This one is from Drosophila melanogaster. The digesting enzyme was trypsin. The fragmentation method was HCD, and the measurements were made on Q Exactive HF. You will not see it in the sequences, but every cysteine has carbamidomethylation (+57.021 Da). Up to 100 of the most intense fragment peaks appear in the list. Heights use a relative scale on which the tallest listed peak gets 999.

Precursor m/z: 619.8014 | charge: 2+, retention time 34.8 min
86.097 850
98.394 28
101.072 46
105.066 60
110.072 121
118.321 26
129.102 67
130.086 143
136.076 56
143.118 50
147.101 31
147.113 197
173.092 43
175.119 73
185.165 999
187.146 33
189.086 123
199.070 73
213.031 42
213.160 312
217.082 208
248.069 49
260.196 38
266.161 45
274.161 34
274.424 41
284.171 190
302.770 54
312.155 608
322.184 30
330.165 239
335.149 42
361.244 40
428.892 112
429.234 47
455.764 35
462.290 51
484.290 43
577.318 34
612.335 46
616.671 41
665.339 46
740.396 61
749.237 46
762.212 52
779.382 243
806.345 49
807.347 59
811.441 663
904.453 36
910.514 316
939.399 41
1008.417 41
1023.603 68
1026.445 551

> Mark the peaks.
86.097: Imm-L/I | 129.102: y1-H2O | 130.086: y1-NH3 | 147.113: y1 | 185.165: a2 | 189.086: internal DT-CO | 199.070: internal DT-H2O | 213.160: b2 | 217.082: internal DT | 248.069: internal SC | 260.196: y2 | 361.244: y3 | 462.290: y4 | 577.318: y5 | 779.382: y7 | 939.399: y8 | 1008.417: y9-H2O | 1026.445: y9

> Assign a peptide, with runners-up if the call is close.
#1 LVSCSDDTTIK, 99%

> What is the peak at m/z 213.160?
What appears at m/z 213.160 is b2, namely the first 2 residues (LV), charge 1+.